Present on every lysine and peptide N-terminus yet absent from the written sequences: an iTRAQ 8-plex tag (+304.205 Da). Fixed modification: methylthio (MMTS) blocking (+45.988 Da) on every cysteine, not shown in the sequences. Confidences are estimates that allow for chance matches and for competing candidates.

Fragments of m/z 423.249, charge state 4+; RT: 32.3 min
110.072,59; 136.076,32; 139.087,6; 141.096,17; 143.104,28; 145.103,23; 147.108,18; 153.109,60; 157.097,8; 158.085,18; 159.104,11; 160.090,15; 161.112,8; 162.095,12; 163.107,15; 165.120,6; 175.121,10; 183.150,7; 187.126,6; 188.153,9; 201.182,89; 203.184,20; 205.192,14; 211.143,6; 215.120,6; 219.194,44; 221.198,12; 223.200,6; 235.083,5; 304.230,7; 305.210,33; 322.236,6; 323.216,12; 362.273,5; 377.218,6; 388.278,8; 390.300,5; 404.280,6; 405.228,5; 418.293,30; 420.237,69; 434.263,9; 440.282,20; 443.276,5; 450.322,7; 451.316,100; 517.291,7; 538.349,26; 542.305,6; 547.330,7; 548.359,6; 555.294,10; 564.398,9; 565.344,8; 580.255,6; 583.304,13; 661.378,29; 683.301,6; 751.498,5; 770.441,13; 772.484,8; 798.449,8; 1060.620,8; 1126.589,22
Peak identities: 110.072 imm. H, 305.210 tag ion, 390.300 a1+, 418.293 b1+, 451.316 y1+, 547.330 b2+, 564.398 y2+, 661.378 b3+, 770.441 a4+, 798.449 b4+, 1126.589 b7+
First choice: LENHVNDIK [near certain, 99%]
Modifications: only the fixed ones | Explained intensity: 29% | Bond coverage: 6 of 8 | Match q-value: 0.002 | From protein: Nesprin-2 (SYNE2, Q8WXH0) | Observed mass: 1688.967 Da | Residues whose order the peaks leave open: V5-D7

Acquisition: The sample was prepared from Homo sapiens. Experimental condition: strain: Calu-3; material: cells. Protein digestion was performed with trypsin. MS instrument: TripleTOF 5600.